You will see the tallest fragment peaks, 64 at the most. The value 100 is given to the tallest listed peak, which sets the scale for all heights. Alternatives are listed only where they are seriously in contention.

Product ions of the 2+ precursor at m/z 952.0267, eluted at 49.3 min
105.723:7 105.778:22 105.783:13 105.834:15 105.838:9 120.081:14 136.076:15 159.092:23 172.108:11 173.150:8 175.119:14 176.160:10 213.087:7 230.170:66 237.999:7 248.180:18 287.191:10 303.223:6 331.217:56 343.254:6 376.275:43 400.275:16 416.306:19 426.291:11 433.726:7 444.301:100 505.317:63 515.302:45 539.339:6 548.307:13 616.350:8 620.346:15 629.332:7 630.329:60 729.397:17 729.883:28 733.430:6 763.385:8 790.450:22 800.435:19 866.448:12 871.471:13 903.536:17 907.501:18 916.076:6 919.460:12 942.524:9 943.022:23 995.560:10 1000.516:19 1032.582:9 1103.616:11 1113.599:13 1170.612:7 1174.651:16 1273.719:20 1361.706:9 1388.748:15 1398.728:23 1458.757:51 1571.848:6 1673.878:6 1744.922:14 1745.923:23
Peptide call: [TMT6plex]-GLDDVAAELGIDEK[TMT6plex] (prob. 99%)
PTMs: a TMT 6/10/11-plex tag on the N-terminus and a TMT 6/10/11-plex tag on K14 | Calculated monoisotopic mass: 1902.0352 Da | Bonds covered: 13 of 13 | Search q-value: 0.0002 | Neutral mass: 1902.039 Da | Order not shown by the fragments: none
Ions assigned: 230.170: intact tag; 287.191: b1; 376.275: y1; 400.275: b2; 505.317: y2; 515.302: b3; 620.346: y3; 630.329: b4; 729.397: b5; 733.430: y4; 790.450: y5; 800.435: b6; 871.471: b7; 903.536: y6; 943.022: prec-H2O++; 1000.516: b8; 1032.582: y7; 1103.616: y8; 1113.599: b9; 1170.612: b10; 1174.651: y9; 1273.719: y10; 1388.748: y11; 1398.728: b12

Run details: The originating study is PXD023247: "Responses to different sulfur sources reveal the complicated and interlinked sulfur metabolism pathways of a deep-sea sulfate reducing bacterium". Sample: Oceanidesulfovibrio marinus. The protein sample was treated with trypsin for digestion. Acquisition details: instrument Q Exactive Plus, fragmentation HCD.